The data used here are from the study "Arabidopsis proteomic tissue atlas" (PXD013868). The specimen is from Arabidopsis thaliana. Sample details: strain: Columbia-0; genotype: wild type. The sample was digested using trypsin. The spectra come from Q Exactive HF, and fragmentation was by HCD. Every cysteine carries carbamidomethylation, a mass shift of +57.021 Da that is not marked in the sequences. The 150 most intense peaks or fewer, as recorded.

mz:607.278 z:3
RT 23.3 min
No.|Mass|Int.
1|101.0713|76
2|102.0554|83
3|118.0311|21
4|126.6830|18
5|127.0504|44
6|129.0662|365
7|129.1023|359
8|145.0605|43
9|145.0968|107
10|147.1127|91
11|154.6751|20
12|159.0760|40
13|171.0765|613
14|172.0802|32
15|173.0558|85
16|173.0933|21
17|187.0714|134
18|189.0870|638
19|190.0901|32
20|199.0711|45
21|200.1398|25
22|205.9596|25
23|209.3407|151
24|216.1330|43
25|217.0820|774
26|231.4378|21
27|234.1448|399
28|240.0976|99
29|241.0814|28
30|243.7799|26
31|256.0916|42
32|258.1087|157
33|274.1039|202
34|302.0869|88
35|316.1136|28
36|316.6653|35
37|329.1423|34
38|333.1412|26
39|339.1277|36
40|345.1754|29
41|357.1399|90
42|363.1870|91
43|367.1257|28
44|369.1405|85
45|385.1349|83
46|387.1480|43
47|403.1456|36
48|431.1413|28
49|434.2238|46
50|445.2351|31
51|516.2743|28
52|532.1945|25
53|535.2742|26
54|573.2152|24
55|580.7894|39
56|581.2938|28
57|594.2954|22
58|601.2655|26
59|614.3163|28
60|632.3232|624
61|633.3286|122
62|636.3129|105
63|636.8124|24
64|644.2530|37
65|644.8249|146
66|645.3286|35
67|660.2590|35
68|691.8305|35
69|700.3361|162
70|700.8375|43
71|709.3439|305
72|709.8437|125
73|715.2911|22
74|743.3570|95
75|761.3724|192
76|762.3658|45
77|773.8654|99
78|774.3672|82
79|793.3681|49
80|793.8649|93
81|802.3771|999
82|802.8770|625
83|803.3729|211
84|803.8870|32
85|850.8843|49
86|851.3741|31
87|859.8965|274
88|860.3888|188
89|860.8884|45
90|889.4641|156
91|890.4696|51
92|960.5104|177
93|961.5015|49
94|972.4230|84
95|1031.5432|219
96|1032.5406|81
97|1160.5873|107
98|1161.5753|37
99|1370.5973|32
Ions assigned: immonium Q at 101.07, immonium E at 102.06, y1-H2O at 129.10, int. DG-CO at 145.06, y1 at 147.11, int. GE-CO at 159.08, int. DG at 173.06, y3-H2O++ at 173.09, int. GE at 187.07, a2 at 189.09, a2 M+1 at 190.09, b2-H2O at 199.07, int. AK at 200.14, y2-H2O at 216.13, b2 at 217.08, y2 at 234.14, int. EQ-H2O at 240.10, b3-H2O at 256.09, int. EQ at 258.11, b3 at 274.10, int. GEE at 316.11, y6++ at 316.67, y3-H2O at 345.18, y3 at 363.19, b4-H2O at 385.13, b4 at 403.15, int. DGEE at 431.14, y4 at 434.22, y8++ at 445.24, y10++ at 516.27, b5 at 532.19, y5 at 535.27, y11++ at 580.79, y11++ M+1 at 581.29, precursor-H2O+++ at 601.27, y6-H2O at 614.32, y6 at 632.32, y6 M+1 at 633.33, y12-NH3++ at 636.31, y12-NH3++ M+1 at 636.81, y12++ at 644.82, y12++ M+1 at 645.33, b6 at 660.26, y13-H2O++ at 700.34, y13-H2O++ M+1 at 700.84, y13++ at 709.34, y13++ M+1 at 709.84, y7-H2O at 743.36, y7 at 761.37, y14++ at 773.87, y14++ M+1 at 774.37, y15-H2O++ at 793.37, y15-NH3++ at 793.86, y15++ at 802.38, y15++ M+1 at 802.88, y15++ M+2 at 803.37, y16-H2O++ at 850.88, y16-NH3++ at 851.37, y16++ at 859.90, y8 at 889.46, y8 M+1 at 890.47, y9 at 960.51, y10 at 1031.54, y10 M+1 at 1032.54, y11 at 1160.59
Peptide: TDGEEQEAAKEPTAESK (confidence 0.99)
Mods: none; Formula: C73H118N20O34; Calculated mass: 1818.8119 Da; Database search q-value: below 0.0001; Precursor neutral mass: 1818.812 Da; Order not shown by the fragments: none